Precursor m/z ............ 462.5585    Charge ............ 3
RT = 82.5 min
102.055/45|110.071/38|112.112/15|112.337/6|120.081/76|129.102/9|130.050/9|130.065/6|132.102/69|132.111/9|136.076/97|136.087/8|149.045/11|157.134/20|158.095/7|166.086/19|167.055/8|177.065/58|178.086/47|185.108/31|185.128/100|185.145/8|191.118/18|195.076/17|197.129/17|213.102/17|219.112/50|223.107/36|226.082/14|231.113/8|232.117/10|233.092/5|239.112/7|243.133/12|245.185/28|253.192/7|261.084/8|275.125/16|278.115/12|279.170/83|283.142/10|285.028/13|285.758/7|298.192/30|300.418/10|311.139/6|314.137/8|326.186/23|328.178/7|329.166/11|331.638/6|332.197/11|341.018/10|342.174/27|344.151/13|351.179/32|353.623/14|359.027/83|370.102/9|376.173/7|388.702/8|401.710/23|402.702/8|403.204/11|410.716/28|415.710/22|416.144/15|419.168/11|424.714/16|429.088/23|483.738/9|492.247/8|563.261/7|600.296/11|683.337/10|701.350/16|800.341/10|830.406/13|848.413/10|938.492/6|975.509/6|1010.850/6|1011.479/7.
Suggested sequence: IWYHTFYNEL - strong, 90%
PTMs: none; Molecular formula: C69H88N14O17; Monoisotopic mass: 1384.6452 Da; Mass error: +6.1 ppm; Share of listed intensity explained: 30%; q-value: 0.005; Source protein: Beta-actin-like protein 2 (ACTBL2, Q562R1); Cleavage: one end was not made by the enzyme; Residues the ladder does not order: I1-H4
Marked peaks: 102.055 is immonium E | 110.071 is immonium H | 120.081 is immonium F | 132.102 is y1+ | 136.076 is immonium Y | 243.133 is y2-H2O+ | 342.174 is b5-H2O++ | 351.179 is b5++ | 415.710 is b6-H2O++ | 424.714 is b6++ | 563.261 is b8++ | 600.296 is b4+ | 683.337 is b5-H2O+ | 701.350 is b5+ | 830.406 is b6-H2O+ | 848.413 is b6+ | 1011.479 is b7+

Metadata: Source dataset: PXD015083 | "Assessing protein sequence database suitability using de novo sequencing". Conditions of this sample: organism: Leucoraja erinacea (little skate); material: ampullae of Lorenzini hydrogel; extract: tryptic digest, MCX solid phase extraction. Digestion protease: trypsin. Tandem mass spectra were obtained by HCD.